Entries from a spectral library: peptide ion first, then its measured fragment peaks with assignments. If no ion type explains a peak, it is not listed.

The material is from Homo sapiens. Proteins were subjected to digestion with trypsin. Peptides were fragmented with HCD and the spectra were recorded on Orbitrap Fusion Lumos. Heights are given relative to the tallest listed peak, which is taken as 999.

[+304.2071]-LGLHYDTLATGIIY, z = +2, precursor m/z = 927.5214
```
543.7985 : 999 b7-H2O++
552.8038 : 851 b7++
588.4035 : 171 b3
600.3405 : 479 b8-H2O++
609.3459 : 473 b8++
635.8592 : 108 b9-H2O++
644.8647 : 599 b9++
686.3831 : 459 b10-H2O++
714.8936 : 424 b11-H2O++
723.8992 : 376 b11++
725.4626 : 205 b4
888.5259 : 106 b5
1003.5528 : 129 b6
```
Certainty: firm, 99%

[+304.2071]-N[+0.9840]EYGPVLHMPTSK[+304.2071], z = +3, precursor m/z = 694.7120
```
110.0712 : 537 immonium H
223.1548 : 49 int LH-CO
241.1113 : 28 int HM-CO
251.1499 : 59 int LH
269.1060 : 95 int HM
305.2143 : 44 intact tag
368.7289 : 72 y4++
382.1895 : 31 int LHM
420.2407 : 186 b1
434.2543 : 25 y5++
451.3198 : 114 y1
502.7772 : 32 y6++
538.3513 : 116 y2
549.2833 : 75 b2
608.3194 : 257 b8++
639.3990 : 97 y3
673.8392 : 45 b9++
712.3456 : 96 b3
718.4413 : 48 y4-H2O
736.4512 : 999 y4
751.3574 : 58 b4-H2O
769.3675 : 317 b4
867.4919 : 207 y5
937.4930 : 130 a6
965.4880 : 443 b6
1004.5494 : 65 y6
1050.5765 : 55 a7
1078.5717 : 643 b7
1215.6254 : 43 b8
```
Certainty: firm, 99%

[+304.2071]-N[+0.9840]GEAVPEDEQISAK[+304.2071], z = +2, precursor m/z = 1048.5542
```
305.2141 : 129 intact tag
420.2413 : 943 b1
451.3198 : 373 y1
522.3572 : 223 y2
599.2300 : 108 int PEDEQ
606.3060 : 157 b3
609.3890 : 486 y3
649.3472 : 85 a4
677.3424 : 509 b4
712.3145 : 84 int PEDEQI
722.4729 : 186 y4
748.4155 : 205 a5
776.4108 : 999 b5
850.5320 : 67 y5
979.5740 : 201 y6
1039.5476 : 122 precursor-H2O++
1094.5995 : 94 y7
1117.5325 : 140 b8
1320.6965 : 952 y9
1374.6331 : 117 b10
1487.7177 : 90 b11
1676.8644 : 194 y13
```
Certainty: firm, 99%

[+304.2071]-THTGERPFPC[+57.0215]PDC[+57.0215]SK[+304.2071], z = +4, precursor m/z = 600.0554
```
110.0714 : 176 immonium H
185.0918 : 115 int PD-CO
213.0867 : 294 int PD
230.0956 : 97 int PC[+57.0215]-CO
258.0906 : 138 int PC[+57.0215]
272.1642 : 178 b2++
305.2144 : 145 intact tag
322.6880 : 130 b3++
349.6951 : 79 y3++
373.1175 : 133 int C[+57.0215]PD
406.2625 : 287 b1
410.8898 : 196 b8+++
443.2429 : 129 b9+++
451.3203 : 804 y1
455.7350 : 235 y5++
485.2582 : 61 b6-NH3++
493.7706 : 163 b6++
496.5845 : 101 b10+++
538.3525 : 993 y2
543.3215 : 144 b2
606.8259 : 166 b8-H2O++
615.8312 : 999 b8++
664.3596 : 84 b9++
698.3828 : 741 y3
735.3671 : 75 b10-H2O++
735.8671 : 95 b10-NH3++
744.3729 : 683 b10++
795.3996 : 55 y4-H2O
813.4099 : 381 y4
850.4133 : 321 b12++
850.9142 : 368 b12++ iso1
877.4193 : 72 y12++
892.4514 : 89 y5-H2O
910.4623 : 374 y5
```
Certainty: firm, 99%

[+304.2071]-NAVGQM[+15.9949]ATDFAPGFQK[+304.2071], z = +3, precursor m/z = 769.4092
```
120.0807 : 194 immonium F
155.0813 : 123 int PG
186.0870 : 79 int GQ
191.0845 : 36 int M[+15.9949]A-CO
219.0793 : 46 int M[+15.9949]A
302.1495 : 82 int PGF
305.2139 : 70 intact tag
333.1223 : 52 int GQM[+15.9949]
419.2570 : 123 b1
430.2081 : 67 int PGFQ
435.1538 : 71 int M[+15.9949]ATD
440.7641 : 456 y5++
451.3198 : 444 y1
462.2993 : 36 a2
476.2823 : 59 y6++
490.2943 : 345 b2
561.3680 : 95 a3
562.3522 : 112 y2-NH3
579.3784 : 286 y2
589.3627 : 720 b3
646.3840 : 184 b4
726.4466 : 115 y3
746.4473 : 55 a5
774.4427 : 460 b5
783.4680 : 251 y4
857.4791 : 48 b6-CH4SO
880.5207 : 999 y5
921.4775 : 129 b6
928.5181 : 36 b7-CH4SO
951.5576 : 100 y6
992.5145 : 74 b7
1144.5906 : 87 b9-CH4SO
1208.5889 : 129 b9
1291.6588 : 59 b10-CH4SO
1355.6587 : 50 b10
1362.6942 : 44 b11-CH4SO
1426.6964 : 45 b11
```
Certainty: firm, 99%